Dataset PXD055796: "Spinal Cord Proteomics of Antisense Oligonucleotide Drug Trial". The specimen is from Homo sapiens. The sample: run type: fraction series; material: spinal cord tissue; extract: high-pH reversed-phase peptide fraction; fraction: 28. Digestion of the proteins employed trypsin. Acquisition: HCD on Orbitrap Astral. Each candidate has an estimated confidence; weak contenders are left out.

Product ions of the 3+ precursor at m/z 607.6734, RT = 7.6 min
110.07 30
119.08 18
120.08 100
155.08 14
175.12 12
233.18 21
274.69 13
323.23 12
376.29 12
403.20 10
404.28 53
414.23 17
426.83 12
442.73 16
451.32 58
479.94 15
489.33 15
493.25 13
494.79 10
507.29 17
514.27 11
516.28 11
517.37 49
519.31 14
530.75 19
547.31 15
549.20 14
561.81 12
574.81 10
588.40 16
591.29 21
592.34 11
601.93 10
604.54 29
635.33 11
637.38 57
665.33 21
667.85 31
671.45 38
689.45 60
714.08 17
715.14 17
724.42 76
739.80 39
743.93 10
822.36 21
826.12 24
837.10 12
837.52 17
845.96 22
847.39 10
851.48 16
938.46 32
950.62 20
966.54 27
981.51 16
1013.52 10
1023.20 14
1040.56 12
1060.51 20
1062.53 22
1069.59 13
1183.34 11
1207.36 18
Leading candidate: (+304.21)-VIATFTC(+57.02)SGEK(+304.21) (confidence 99%)
PTMs: a TMTpro tag on the N-terminus, carbamidomethylation on C7 and a TMTpro tag on K11 | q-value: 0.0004 | From protein: 4-trimethylaminobutyraldehyde dehydrogenase (ALDH9A1, P49189)
Labelled peaks:
m/z 120.08: imm. F
m/z 376.29: a_1
m/z 404.28: b_1
m/z 442.73: y_5^2
m/z 451.32: y_1
m/z 493.25: y_6^2
m/z 517.37: b_2
m/z 588.40: b_3
m/z 637.38: y_3
m/z 671.45: b_4-H2O
m/z 689.45: b_4
m/z 724.42: y_4